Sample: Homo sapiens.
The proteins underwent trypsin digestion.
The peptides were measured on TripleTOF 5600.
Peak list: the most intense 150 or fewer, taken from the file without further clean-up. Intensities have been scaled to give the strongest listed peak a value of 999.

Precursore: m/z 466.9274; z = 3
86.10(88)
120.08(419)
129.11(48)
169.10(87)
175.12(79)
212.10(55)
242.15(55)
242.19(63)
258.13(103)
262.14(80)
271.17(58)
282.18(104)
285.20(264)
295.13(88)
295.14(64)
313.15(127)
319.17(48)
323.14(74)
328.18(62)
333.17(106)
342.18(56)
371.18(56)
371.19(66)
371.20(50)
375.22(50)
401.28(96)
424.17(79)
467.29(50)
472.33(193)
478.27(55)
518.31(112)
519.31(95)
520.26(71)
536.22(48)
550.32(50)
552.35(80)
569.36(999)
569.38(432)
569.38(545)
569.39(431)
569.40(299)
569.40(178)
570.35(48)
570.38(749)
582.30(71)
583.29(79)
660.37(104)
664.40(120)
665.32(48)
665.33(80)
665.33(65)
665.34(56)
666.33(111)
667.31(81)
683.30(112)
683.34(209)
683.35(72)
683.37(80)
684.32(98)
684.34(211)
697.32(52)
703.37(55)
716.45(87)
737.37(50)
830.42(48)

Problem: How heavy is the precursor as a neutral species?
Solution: It is 1397.760 Da, since (m/z − 1.00728) × 3 gives that value.

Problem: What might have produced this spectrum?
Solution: IQEPNTFPAILR 99%

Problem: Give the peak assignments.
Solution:
mz,ion
175.12,y1 +R
401.28,y3 +IL
472.33,y4 +A
569.38,y5 +P
285.20,y5++
716.45,y6 +F
242.15,b2 +IQ
371.19,b3 +E
582.30,b5 +PN
683.34,b6 +T
830.42,b7 +F
271.17,y2-NH3
552.35,y5-NH3
665.33,b6-H2O
282.18,int PAI
295.14,int PNT-H2O
313.15,int PNT

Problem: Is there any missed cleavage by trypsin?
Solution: None.

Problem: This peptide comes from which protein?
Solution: N-acetylglucosamine-6-sulfatase (GNS, P15586), residues 126 to 137.

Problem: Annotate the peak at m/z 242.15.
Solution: Peak m/z 242.15 -> b2: the first 2 residues (IQ), charge 1+.